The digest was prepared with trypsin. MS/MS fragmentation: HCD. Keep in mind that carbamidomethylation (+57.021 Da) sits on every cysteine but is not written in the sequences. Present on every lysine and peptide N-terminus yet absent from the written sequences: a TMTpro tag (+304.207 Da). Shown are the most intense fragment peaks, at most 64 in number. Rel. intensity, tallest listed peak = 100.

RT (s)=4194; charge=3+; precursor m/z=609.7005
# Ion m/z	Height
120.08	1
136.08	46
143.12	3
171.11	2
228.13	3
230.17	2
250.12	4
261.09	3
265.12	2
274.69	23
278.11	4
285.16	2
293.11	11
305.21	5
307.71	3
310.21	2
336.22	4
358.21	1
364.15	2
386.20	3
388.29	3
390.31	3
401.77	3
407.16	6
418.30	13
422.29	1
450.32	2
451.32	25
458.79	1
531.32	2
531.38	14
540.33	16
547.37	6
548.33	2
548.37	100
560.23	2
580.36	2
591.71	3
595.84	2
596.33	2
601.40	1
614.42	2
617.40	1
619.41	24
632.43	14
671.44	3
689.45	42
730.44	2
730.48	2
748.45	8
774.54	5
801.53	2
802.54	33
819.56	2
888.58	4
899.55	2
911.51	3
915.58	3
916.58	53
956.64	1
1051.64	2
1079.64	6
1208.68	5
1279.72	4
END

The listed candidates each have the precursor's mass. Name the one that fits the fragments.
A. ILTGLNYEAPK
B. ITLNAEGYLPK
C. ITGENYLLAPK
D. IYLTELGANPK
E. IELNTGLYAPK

Result: A, ILTGLNYEAPK. Matches among the b and y ions: 16 for A, 6 for B, 8 for C, 5 for D and 8 for E.

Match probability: 0.99
Peaks accounted for: 548.37 y2; 916.58 b6; 136.08 Y immonium; 689.45 b4; 802.54 b5; 451.32 y1; 619.41 y3; 274.69 y2(2+); 632.43 b3; 531.38 b2; 418.30 b1; 293.11 int. YE; 748.45 y4; 407.16 int. NYE; 1079.64 b7; 774.54 a5; 1208.68 b8; 305.21 intact tag; 278.11 int. NY; 1279.72 b9; 250.12 int. NY-CO; 888.58 a6; 386.20 int. TGLN; 911.51 y5; 671.44 b4-H2O; 390.31 a1; 143.12 int. GL-CO; 228.13 int. LN; 265.12 int. YE-CO; 614.42 b3-H2O; 730.44 y4-H2O; 899.55 b6-NH3; 364.15 int. YEA; 285.16 int. GLN; 310.21 y3(2+); 1051.64 a7; 171.11 int. GL; 601.40 y3-H2O